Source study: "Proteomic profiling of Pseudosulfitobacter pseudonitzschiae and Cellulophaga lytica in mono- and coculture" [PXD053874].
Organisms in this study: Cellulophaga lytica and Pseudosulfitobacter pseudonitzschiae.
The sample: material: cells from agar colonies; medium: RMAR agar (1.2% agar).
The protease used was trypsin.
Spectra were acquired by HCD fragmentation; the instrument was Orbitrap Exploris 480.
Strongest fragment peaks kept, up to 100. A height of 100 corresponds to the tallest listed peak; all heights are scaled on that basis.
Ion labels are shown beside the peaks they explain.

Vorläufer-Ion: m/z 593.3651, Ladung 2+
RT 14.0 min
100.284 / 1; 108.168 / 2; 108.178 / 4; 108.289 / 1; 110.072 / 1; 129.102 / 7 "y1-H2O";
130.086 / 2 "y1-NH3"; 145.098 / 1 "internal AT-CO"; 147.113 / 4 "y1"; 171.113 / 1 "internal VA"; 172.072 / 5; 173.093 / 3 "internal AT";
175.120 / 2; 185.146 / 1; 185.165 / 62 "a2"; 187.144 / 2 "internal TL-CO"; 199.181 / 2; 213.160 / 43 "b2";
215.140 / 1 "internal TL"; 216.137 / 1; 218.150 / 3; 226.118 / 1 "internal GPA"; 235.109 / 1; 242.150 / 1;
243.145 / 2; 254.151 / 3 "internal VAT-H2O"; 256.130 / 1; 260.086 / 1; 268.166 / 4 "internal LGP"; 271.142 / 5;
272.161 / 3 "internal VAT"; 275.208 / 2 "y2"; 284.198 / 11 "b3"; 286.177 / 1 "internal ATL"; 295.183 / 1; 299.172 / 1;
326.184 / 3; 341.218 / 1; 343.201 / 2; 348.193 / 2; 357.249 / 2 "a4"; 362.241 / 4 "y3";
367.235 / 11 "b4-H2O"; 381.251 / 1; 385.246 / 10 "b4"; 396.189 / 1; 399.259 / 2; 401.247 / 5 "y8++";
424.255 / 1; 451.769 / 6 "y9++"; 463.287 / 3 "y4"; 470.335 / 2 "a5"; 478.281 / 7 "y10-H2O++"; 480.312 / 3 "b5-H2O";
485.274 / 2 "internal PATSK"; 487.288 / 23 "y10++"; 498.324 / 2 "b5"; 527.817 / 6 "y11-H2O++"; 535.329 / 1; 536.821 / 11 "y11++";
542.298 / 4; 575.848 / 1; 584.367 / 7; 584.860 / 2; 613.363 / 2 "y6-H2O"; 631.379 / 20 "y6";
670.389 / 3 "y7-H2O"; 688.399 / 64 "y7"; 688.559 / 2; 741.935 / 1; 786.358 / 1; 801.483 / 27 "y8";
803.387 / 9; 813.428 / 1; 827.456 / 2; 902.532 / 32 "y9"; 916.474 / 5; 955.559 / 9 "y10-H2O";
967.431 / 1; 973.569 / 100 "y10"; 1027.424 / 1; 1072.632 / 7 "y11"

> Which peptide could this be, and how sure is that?
IVATLGPATSKK - very high, 99%

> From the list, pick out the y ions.
y1, y2, y3, y4, y6, y7, y8, y9, y10 and y11.

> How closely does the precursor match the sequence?
By calculation the m/z is 593.3637, which means an error of +2.3 ppm.

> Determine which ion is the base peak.
At m/z 973.569: y10, corresponding to the last 10 residues (ATLGPATSKK), charge 1+.